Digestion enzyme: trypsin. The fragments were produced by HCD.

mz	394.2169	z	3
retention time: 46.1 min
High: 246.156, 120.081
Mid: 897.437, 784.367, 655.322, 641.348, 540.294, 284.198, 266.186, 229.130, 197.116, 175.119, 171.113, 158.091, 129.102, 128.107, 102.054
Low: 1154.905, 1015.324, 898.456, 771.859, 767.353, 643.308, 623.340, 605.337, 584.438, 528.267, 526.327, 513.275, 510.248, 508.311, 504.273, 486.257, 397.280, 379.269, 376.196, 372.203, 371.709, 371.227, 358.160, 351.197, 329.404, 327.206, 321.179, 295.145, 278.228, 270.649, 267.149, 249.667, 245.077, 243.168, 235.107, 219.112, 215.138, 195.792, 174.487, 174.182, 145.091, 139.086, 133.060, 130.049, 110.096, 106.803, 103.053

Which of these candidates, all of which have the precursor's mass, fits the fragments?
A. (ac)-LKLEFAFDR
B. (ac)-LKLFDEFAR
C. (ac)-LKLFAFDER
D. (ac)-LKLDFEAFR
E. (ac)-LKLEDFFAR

E, that is, (ac)-LKLEDFFAR. Per candidate, the matched b and y ions number 9 for A, 8 for B, 6 for C, 7 for D and 14 for E.

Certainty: near certain
Fragment matches:
ion	m/z
F immonium	120.081
y2+	246.156
a1+	128.107
y1+	175.119
y4+	540.294
b5+	641.348
y2-NH3+	229.130
y5+	655.322
b2+	284.198
y3++	197.116
y6+	784.367
b2-H2O+	266.186
y7+	897.437
y1-NH3+	158.091
E immonium	102.054
y3-NH3+	376.196
b3-H2O+	379.269
b3+	397.280
b5++	321.179
int(KLED)	486.257
int(LED)	358.160
y8++	513.275
int(FF-CO)	267.149
b4+	526.327
int(FA)	219.112
int(ED)	245.077
y4++	270.649
int(KLE)	371.227
b4-H2O+	508.311
b5-H2O+	623.340
int(FF)	295.145
y8-H2O++	504.273